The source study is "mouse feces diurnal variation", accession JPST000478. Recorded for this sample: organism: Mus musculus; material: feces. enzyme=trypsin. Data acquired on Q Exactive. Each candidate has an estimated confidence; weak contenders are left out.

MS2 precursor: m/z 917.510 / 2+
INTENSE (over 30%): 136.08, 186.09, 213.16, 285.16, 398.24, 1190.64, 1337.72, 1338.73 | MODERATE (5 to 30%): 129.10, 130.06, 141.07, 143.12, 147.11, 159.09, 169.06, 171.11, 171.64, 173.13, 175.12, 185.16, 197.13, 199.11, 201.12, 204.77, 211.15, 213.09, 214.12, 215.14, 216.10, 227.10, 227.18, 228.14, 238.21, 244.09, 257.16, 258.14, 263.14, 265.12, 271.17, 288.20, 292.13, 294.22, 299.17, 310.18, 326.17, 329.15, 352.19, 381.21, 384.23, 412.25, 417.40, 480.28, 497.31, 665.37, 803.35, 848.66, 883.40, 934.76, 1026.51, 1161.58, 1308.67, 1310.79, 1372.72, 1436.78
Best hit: ANVLVFPSLEVGNIAYK - very high, 99%
PTMs: none
Elemental formula: C86H136N20O24
Matched intensity: 68%
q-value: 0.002
Measured neutral mass: 1833.005 Da
Annotated peaks: 129.10 = y1-H2O, 136.08 = imm Y, 147.11 = y1, 169.06 = b2-NH3, 173.13 = int SL-CO, 185.16 = int VL-CO, 186.09 = b2, 201.12 = int SL, 213.16 = int VL, 214.12 = int NV, 228.14 = int NI, 257.16 = a3, 285.16 = b3, 299.17 = int NIA, 310.18 = y2, 381.21 = y3, 384.23 = int VGNI, 398.24 = b4, 480.28 = b5-NH3, 497.31 = b5, 665.37 = y6, 1190.64 = y11, 1337.72 = y12, 1338.73 = y12 13C, 1436.78 = y13